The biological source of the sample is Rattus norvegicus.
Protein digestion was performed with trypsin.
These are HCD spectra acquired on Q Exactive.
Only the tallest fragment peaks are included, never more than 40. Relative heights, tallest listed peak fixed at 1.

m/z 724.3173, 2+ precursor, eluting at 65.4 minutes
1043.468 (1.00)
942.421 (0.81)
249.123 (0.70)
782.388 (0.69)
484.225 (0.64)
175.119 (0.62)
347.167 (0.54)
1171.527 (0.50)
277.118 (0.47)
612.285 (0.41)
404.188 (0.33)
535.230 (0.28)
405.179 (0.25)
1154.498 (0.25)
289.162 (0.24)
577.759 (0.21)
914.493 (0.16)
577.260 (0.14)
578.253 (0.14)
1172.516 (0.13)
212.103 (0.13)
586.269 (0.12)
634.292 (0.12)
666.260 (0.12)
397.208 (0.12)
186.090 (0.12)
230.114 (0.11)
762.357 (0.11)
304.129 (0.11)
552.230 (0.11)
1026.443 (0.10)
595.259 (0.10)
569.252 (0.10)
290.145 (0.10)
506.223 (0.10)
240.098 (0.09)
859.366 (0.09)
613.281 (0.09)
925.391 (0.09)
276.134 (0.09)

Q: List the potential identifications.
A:
1) FEQTC(cam)GLQHGDR - high

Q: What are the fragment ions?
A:
y9: 1043.47
y8: 942.42
a2: 249.12
y7: 782.39
y4: 484.23
y1: 175.12
y3: 347.17
y10: 1171.53
b2: 277.12
y5: 612.29
b3: 405.18
y10-NH3: 1154.50
y10-NH3 2+: 577.76
y10-H2O 2+: 577.26
int. QT-H2O: 212.10
y10 2+: 586.27
b5: 666.26
int. QT: 230.11
y9-NH3: 1026.44
y5-NH3: 595.26
y2: 290.15
b4: 506.22
y8-NH3: 925.39

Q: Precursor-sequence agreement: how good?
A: The error is -7.6 ppm relative to the theoretical m/z of 724.3228.

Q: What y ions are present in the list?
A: y1, y2, y3, y4, y5, y7, y8, y9 and y10.